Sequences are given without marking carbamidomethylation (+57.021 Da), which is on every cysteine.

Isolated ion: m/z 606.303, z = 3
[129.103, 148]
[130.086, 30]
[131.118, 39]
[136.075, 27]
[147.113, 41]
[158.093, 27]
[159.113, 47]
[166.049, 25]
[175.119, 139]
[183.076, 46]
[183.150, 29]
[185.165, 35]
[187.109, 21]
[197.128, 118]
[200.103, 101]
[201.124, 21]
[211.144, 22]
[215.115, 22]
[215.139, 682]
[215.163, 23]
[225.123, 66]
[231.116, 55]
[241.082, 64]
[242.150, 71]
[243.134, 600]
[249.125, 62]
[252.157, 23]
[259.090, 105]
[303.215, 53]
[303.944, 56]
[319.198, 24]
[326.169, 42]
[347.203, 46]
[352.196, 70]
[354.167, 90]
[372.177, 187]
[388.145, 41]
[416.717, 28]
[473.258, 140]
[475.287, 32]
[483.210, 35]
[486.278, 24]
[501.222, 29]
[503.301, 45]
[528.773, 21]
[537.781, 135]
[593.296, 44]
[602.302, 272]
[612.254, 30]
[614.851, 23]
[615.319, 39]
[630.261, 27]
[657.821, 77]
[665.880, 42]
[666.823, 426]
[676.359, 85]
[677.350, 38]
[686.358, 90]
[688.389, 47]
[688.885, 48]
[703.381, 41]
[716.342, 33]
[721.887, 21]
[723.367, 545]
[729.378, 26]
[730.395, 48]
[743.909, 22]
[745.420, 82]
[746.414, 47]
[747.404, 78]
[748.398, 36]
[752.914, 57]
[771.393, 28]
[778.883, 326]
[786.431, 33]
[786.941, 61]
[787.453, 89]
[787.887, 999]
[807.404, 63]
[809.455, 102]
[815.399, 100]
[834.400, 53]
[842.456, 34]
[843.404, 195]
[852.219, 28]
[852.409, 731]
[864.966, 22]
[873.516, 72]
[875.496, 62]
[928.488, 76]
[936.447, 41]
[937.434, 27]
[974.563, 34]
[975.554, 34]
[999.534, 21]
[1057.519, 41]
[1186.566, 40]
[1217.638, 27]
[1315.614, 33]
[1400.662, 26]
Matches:
1. IEELEEEIEAERATR: 45%
2. IEELEEELEAERTAR: 45%
More than one sequence is compatible with the scan.
Neutral mass: 1815.887 Da
Peak annotations (best match): 175.119 y1 +R, 347.203 y3 +AT, 503.301 y4 +R, 252.157 y4^2, 703.381 y6 +AE, 352.196 y6^2, 416.717 y7^2 +E, 473.258 y8^2 +I, 537.781 y9^2 +E, 602.302 y10^2 +E, 666.823 y11^2 +E, 723.367 y12^2 +L, 787.887 y13^2 +E, 852.409 y14^2 +E, 243.134 b2 +IE, 372.177 b3 +E, 158.093 y1-NH3, 486.278 y4-NH3, 615.319 y5-NH3, 686.358 y6-NH3, 815.399 y7-NH3, 928.488 y8-NH3, 1057.519 y9-NH3, 528.773 y9-H2O^2, 1186.566 y10-NH3, 593.296 y10-H2O^2, 1315.614 y11-NH3, 657.821 y11-H2O^2, 778.883 y13-H2O^2, 843.404 y14-H2O^2, 225.123 b2-H2O, 354.167 b3-H2O, 215.139 a2, 501.222 int EELE

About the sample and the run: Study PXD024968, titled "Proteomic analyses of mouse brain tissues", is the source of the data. The sample derives from Mus musculus. Digestion: trypsin. Acquisition: HCD on Q Exactive HF.